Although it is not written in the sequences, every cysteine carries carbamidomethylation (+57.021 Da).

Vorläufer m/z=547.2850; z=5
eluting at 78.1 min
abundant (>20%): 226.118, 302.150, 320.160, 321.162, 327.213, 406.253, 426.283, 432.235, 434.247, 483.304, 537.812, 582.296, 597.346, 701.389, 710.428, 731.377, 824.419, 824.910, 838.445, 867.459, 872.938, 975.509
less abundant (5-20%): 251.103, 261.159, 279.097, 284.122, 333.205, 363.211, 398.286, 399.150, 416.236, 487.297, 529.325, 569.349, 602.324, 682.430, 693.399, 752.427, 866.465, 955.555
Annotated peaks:
  487.297 y4
  602.324 y5 +D
  701.389 y6 +V
  838.445 y7 +H
  975.509 y8 +H
  731.377 y12²⁺
  824.419 y14²⁺ +GE
  872.938 y15²⁺ +P
  582.296 y15³⁺
  327.213 b3 +RLG
  426.283 b4 +V
  483.304 b5 +G
  597.346 b6 +N
  710.428 b7 +L
  693.399 b7-NH3
  398.286 a4
  569.349 a6
  682.430 a7
  251.103 int. YD-CO
  279.097 int. YD
  284.122 int. PGE
  399.150 int. DPGE
Best match: RLGVGNLYDPGEIEMLHHVDQALR
ID confidence: very strong
Modified residues: none | Formula: C119H190N36O36S | Precursor error: +0.8 ppm | Share of listed intensity explained: 57% | Organism: Myxococcus xanthus

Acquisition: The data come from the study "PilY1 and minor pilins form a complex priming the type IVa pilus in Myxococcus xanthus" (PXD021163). The specimen is from Myxococcus xanthus DK 1622. Experimental condition: strain: DK1622 derivative. enzyme=trypsin. Instrument of acquisition: Q Exactive.